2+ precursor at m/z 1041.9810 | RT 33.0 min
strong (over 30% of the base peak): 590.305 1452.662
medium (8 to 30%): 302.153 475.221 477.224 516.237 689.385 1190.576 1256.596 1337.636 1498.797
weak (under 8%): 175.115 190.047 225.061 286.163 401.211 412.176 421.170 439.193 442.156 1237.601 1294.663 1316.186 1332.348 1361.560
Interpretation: (+42.01)-STPFGVDFGNDNTVIAC(+57.02)AR
Match confidence: probable
Modifications: acetylation on the N-terminus and carbamidomethylation on C17; Formula: C89H135N25O31S; Error: -0.1 ppm; Share of listed intensity explained: 62%; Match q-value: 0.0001; Precursor neutral mass: 2081.947 Da; Residues the ladder does not order: S1-F4, G5-V6, G9-T13, A16-R19
Fragment assignments:
internal PFG	302.153
b4	475.221
y4	477.224
y5	590.305
y6	689.385
y11	1190.576
y12	1337.636
y13	1452.662

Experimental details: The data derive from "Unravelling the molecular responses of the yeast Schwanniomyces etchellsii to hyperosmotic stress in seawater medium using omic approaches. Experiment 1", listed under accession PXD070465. Conditions of this sample: organism: Schwanniomyces etchellsii; strain: CECT 11406; material: yeast cells. Digestion was done with trypsin. Source instrument: TripleTOF 6600+.